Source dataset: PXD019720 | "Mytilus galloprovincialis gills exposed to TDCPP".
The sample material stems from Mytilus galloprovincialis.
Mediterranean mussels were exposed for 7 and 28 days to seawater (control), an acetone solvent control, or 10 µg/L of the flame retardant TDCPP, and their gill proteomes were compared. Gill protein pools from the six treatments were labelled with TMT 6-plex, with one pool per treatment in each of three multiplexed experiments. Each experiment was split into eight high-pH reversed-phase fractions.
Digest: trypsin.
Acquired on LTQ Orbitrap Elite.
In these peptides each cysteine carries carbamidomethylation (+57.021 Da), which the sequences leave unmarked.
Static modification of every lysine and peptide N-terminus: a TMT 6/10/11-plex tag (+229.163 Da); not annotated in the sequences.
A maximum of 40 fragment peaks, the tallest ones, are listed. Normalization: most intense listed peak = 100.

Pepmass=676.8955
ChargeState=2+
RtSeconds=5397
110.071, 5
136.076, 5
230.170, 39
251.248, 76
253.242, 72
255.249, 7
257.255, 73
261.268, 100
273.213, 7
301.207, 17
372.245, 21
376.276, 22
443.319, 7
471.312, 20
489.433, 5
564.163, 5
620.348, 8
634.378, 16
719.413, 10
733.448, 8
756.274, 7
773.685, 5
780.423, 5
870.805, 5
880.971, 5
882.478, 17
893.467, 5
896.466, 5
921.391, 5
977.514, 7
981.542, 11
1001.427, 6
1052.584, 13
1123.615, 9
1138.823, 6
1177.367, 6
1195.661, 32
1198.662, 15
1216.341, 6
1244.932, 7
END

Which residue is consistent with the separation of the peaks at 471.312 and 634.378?
That is a gap of 163.066, so it matches tyrosine (Y) (residue mass 163.063).

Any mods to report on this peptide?
None.

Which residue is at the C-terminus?
Lysine, symbol K.

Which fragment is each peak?
m/z 376.276: y1 +K
m/z 620.348: y3 +ED
m/z 719.413: y4 +V
m/z 882.478: y5 +Y
m/z 981.542: y6 +V
m/z 1052.584: y7 +A
m/z 301.207: b1 +A
m/z 372.245: b2 +A
m/z 471.312: b3 +V
m/z 634.378: b4 +Y
m/z 733.448: b5 +V
m/z 977.514: b7 +ED
m/z 273.213: a1
m/z 443.319: a3
m/z 136.076: imm. Y
m/z 230.170: cleaved tag

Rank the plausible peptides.
AAVYVEDK
Conf.: 99%

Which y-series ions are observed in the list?
y1, y3, y4, y5, y6 and y7.

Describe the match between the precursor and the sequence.
A theoretical m/z of 676.8949 puts the error at +0.8 ppm.